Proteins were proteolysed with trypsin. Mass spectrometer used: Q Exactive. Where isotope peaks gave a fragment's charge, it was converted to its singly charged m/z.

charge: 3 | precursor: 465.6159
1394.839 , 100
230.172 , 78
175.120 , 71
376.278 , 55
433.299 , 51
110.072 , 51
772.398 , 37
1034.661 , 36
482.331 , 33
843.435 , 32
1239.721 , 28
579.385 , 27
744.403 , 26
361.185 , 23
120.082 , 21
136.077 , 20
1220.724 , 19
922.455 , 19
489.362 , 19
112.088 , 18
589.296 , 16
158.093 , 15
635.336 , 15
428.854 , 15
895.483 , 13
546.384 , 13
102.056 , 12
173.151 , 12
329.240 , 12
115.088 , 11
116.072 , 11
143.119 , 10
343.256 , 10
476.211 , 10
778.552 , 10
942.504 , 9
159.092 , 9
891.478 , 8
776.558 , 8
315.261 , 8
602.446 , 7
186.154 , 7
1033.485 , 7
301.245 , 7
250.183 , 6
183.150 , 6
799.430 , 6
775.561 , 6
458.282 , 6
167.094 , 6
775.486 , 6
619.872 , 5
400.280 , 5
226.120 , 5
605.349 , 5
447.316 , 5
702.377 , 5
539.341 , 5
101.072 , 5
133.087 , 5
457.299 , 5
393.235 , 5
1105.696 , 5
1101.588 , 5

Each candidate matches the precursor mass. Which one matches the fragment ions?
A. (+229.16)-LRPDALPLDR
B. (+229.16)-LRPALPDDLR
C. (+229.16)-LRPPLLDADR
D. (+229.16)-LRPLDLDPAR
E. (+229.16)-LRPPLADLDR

Answer: C
b and y ions with a match: 6 for A, 5 for B, 11 for C, 5 for D and 8 for E.

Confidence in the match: 99%
Identified fragments: 112.088 = imm(R-NH3), 158.093 = y1-NH3+, 175.120 = y1+, 230.172 = tag ion, 250.183 = b2++, 315.261 = a1+, 343.256 = b1+, 361.185 = y3+, 476.211 = y4+, 482.331 = b2-NH3+, 579.385 = b3-NH3+, 589.296 = y5+, 702.377 = y6+, 799.430 = y7+, 1034.661 = b7+, 1105.696 = b8+, 1220.724 = b9+, 1394.839 = p+